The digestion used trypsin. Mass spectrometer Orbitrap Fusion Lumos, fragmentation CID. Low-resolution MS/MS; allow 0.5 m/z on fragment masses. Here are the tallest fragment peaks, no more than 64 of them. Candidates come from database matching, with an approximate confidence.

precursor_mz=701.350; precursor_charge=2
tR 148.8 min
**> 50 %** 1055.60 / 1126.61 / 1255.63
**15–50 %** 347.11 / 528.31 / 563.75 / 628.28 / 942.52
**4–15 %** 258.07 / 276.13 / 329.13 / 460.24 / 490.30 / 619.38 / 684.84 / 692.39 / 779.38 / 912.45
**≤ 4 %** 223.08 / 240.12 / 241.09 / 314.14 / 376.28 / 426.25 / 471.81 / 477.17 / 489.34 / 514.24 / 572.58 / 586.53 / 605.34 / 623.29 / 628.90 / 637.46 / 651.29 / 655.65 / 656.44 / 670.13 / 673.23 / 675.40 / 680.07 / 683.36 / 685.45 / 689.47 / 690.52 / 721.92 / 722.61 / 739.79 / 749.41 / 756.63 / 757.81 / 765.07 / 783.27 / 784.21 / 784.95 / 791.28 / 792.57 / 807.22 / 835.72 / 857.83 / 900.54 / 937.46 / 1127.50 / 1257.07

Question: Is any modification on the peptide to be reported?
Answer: Yes, a TMT 6/10/11-plex tag on the N-terminus and carbamidomethylation on C4.

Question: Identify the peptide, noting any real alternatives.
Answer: (tmt)-FIEC(cam)YIAEQ 99%

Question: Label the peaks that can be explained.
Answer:
* 258.07 = y2-18
* 276.13 = y2
* 329.13 = y3-18
* 347.11 = y3
* 460.24 = y4
* 490.30 = b2
* 619.38 = b3
* 623.29 = y5
* 692.39 = precursor-18^2
* 779.38 = b4
* 783.27 = y6
* 784.21 = y6+i
* 912.45 = y7
* 942.52 = b5
* 1055.60 = b6
* 1126.61 = b7
* 1127.50 = b7+i
* 1255.63 = b8